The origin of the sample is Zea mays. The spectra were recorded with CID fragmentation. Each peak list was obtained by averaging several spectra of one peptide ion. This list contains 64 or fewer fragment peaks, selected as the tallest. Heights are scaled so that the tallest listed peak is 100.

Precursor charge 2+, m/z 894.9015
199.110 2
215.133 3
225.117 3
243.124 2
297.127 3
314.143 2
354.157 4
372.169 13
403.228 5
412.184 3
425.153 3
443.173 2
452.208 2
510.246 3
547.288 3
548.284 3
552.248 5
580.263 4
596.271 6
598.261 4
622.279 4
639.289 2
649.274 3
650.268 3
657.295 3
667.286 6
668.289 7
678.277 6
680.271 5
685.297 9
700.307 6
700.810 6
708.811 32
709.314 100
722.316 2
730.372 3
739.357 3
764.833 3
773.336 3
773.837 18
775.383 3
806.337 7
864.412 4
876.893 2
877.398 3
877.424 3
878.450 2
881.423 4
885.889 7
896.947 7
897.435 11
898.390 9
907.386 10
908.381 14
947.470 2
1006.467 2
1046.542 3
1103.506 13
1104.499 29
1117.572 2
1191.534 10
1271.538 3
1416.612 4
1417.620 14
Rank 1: ELEPESPVTQ(+0.98)C(+57.02)DLDR
Est. probability: 99%
Monoisotopic mass: 1787.7884 Da; Bond coverage: 8 of 14; Stretches of unproven order: E1-L2, P4-E5, P7-V8, T9-Q10, L13-R15
Fragment ions:
215.133 → a2
225.117 → b2-H2O
243.124 → b2
354.157 → b3-H2O
372.169 → b3
403.228 → y3
443.173 → int EPES
510.246 → int PESPV
580.263 → b5-H2O
596.271 → y10^2
598.261 → b5
667.286 → b6-H2O
678.277 → y5
685.297 → b6
700.307 → y12-H2O^2
700.810 → y12-NH3^2
709.314 → y12^2
764.833 → y13-H2O^2
773.837 → y13^2
881.423 → b8
885.889 → precursor-H2O^2
908.381 → y7
1104.499 → y9
1191.534 → y10
1271.538 → b11
1417.620 → y12